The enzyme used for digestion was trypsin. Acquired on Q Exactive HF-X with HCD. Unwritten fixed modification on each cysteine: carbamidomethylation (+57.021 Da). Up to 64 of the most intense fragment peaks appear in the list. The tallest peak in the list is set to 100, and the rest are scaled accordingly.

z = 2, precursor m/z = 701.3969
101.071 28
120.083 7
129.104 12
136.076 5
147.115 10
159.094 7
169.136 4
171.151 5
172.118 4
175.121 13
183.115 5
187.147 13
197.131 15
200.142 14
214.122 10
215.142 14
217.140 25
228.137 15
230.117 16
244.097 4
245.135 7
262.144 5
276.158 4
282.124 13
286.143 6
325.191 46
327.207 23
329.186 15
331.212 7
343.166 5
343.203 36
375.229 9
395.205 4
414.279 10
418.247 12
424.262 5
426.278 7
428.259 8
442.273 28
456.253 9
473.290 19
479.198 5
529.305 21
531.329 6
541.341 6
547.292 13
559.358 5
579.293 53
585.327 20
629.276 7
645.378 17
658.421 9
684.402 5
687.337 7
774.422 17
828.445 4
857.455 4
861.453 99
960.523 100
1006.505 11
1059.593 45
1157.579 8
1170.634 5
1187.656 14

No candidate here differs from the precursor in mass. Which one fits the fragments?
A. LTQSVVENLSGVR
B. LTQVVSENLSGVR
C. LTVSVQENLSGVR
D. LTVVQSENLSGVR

B, that is, LTQVVSENLSGVR. Matched b and y ions: 11 for A, 14 for B, 8 for C and 10 for D.

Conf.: near certain, 99%
Peak labels: 175.121 = y1; 331.212 = y3; 418.247 = y4; 531.329 = y5; 645.378 = y6; 774.422 = y7; 861.453 = y8; 960.523 = y9; 1059.593 = y10; 1187.656 = y11; 215.142 = b2; 343.203 = b3; 442.273 = b4; 541.341 = b5; 1170.634 = y11-NH3; 585.327 = y11-H2O++; 197.131 = b2-H2O; 325.191 = b3-H2O; 424.262 = b4-H2O; 187.147 = a2; 414.279 = a4; 200.142 = internal-QV-CO; 228.137 = internal-QV; 230.117 = internal-TQ; 244.097 = internal-EN; 327.207 = internal-QVV; 329.186 = internal-TQV; 428.259 = internal-TQVV; 101.071 = immonium Q